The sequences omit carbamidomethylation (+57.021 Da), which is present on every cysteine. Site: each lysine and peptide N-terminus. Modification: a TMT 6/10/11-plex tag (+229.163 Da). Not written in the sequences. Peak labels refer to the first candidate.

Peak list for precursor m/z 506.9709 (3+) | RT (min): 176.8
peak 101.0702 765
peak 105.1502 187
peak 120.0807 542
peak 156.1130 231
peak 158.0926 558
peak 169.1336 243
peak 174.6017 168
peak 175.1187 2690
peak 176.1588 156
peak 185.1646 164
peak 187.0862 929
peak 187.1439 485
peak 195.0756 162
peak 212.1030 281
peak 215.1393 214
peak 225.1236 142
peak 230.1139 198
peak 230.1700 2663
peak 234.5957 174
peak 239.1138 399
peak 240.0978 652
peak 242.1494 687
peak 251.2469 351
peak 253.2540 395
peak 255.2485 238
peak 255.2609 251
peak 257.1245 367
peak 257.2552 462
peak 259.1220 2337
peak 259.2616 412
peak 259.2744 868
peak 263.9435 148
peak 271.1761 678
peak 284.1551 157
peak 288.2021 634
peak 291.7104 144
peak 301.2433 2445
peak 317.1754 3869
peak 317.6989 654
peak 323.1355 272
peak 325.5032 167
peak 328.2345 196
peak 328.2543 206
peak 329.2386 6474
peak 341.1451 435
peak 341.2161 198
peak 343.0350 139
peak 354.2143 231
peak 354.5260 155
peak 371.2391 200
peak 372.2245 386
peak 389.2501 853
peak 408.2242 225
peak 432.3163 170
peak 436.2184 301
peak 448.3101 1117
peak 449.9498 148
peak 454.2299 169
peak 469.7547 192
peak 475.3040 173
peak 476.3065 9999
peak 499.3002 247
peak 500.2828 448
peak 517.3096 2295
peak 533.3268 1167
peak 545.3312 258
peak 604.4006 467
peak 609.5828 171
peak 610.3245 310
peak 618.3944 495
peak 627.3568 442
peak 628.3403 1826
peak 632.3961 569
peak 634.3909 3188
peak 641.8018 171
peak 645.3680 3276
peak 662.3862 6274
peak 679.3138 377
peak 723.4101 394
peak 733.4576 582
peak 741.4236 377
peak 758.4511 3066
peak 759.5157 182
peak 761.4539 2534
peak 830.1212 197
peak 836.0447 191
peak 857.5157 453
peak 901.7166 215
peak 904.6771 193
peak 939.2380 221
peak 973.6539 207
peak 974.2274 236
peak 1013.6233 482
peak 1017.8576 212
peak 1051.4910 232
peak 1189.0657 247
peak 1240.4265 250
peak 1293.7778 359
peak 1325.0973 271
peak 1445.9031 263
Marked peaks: 175.12 [y1 +R], 288.20 [y2 +L], 389.25 [y3 +T], 517.31 [y4 +Q], 645.37 [y5 +Q], 758.45 [y6 +L], 857.52 [y7 +V], 329.24 [b1 +V], 476.31 [b2 +F], 662.39 [b3 +W], 761.45 [b4 +V], 158.09 [y1-NH3], 271.18 [y2-NH3], 371.24 [y3-H2O], 372.22 [y3-NH3], 499.30 [y4-H2O], 500.28 [y4-NH3], 627.36 [y5-H2O], 628.34 [y5-NH3], 741.42 [y6-NH3], 301.24 [a1], 448.31 [a2], 634.39 [a3], 733.46 [a4], 187.14 [int. TL-CO], 212.10 [int. QT-H2O], 215.14 [int. TL], 230.11 [int. QT], 242.15 [int. LQ], 257.12 [int. QQ], 341.22 [int. VLQ], 101.07 [Imm-Q], 120.08 [Imm-F], 230.17 [cleaved tag]
Proposed peptides:
1. VFWVLQQTLR - 99%
Modified residues: only the fixed ones
Calculated mass: 1517.8921 Da
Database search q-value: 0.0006
Observed mass: 1517.891 Da
Stretches of unproven order: none

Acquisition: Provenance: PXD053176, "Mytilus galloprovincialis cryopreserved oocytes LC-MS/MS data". In terms of species, the sample is from Mytilus galloprovincialis. Conditions of this sample: material: oocytes; multiplexed conditions: seawater control, DMSO 1.5 M, ethylene glycol 1.5 M, each cryoprotectant with flash freezing or monitored slow freezing; fraction: 8. Proteins were cut into peptides with trypsin. Note that the instrument was LTQ Orbitrap Elite.